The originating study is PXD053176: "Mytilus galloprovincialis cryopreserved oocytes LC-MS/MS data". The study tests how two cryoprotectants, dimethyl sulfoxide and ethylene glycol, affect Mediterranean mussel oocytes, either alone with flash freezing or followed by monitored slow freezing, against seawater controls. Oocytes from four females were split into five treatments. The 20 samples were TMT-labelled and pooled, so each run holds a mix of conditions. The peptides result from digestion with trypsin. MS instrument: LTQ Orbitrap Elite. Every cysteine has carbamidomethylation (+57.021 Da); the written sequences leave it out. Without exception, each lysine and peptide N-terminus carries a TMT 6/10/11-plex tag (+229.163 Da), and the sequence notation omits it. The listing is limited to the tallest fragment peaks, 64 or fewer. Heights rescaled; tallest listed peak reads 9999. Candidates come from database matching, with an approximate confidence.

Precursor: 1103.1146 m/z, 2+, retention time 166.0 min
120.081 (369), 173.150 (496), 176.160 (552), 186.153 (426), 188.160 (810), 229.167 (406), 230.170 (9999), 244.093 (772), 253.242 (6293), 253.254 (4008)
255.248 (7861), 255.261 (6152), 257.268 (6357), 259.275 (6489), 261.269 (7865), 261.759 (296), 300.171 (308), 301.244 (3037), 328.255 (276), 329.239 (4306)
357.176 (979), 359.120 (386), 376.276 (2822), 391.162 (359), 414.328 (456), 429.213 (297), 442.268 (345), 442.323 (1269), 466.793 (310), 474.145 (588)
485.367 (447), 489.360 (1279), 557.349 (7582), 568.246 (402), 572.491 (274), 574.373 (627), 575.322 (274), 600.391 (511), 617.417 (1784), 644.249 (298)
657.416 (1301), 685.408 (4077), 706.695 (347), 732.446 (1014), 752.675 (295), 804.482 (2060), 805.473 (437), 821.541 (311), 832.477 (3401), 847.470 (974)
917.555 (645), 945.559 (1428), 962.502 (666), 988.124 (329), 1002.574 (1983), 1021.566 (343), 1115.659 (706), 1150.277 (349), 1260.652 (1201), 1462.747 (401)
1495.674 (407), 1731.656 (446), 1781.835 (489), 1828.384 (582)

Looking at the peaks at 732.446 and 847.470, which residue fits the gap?
The spacing of 115.024 matches aspartate (D), whose residue mass is 115.027.

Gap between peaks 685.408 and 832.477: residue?
They sit 147.069 apart, and that matches phenylalanine (F) (residue mass 147.068).

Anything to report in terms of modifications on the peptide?
Negative.

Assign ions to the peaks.
y1+ 376.276, y2+ 489.360, y3+ 617.417, y4+ 732.446, y5+ 847.470, y6+ 962.502, y9+ 1260.652, b1+ 329.239, b2+ 442.323, b3+ 557.349, b4+ 685.408, b5+ 832.477, b6+ 945.559, b7+ 1002.574, b8+ 1115.659, y3-NH3+ 600.391, a1+ 301.244, a2+ 414.328, a4+ 657.416, a5+ 804.482, internal LDQ 357.176, internal QDD 359.120, internal DQF 391.162, internal QDDD 474.145, immonium F 120.081, tag ion 230.170

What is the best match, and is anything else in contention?
VLDQFIGLQDDDQIK [99%]

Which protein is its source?
Thioredoxin 1 (MGAL_10B034854, A0A8B6E8Z9), residues 178 to 192 (not unique: other genes encoding it, 1).

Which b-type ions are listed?
b1, b2, b3, b4, b5, b6, b7 and b8.

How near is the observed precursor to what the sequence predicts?
theoretical_mz=1103.1120; error=+2.4 ppm.